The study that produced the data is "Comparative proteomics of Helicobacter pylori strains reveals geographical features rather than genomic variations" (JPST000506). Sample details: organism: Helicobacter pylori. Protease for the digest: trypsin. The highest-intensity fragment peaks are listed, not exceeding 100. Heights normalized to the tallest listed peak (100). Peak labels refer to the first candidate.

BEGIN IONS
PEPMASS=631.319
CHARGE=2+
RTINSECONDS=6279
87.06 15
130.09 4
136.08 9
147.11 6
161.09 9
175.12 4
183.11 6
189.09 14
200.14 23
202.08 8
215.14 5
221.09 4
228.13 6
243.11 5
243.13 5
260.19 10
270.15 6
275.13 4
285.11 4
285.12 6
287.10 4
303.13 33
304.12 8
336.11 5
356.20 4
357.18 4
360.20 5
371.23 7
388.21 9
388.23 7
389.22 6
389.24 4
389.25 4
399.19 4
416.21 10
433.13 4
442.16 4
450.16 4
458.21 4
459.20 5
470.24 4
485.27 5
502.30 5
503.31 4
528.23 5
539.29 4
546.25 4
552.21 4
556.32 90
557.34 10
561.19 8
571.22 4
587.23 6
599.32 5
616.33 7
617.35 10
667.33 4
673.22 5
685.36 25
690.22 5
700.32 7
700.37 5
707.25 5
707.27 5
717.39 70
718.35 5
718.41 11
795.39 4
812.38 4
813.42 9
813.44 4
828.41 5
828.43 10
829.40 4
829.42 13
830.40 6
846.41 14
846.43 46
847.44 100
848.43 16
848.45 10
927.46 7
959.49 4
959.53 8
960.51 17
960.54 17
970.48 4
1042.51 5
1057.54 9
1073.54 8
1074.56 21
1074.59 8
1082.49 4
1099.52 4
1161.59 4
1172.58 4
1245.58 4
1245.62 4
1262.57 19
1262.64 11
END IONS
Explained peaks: y_1 at 147.11, a_2 at 161.09, b_2 at 189.09, y_2 at 260.19, a_3 at 275.13, b_3-H2O at 285.12, b_3 at 303.13, y_3-NH3 at 371.23, b_4-NH3 at 399.19, b_4 at 416.21, y_4-NH3 at 485.27, y_4 at 502.30, b_5-NH3 at 528.23, y_5-NH3 at 599.32, y_5 at 616.33, y_6-NH3 at 700.37, y_6 at 717.39, y_7-H2O at 828.41, y_7-NH3 at 829.40, y_7 at 846.43, y_8 at 959.53, y_9 at 1073.54
Best match: TSNIETNNQIK
Confidence: confident, 99%
Runners-up: -
Molecular formula: C51H88N16O21
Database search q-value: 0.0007
Observed mass: 1260.623 Da
Order not fixed by the main ion series: T1-S2, N8-Q9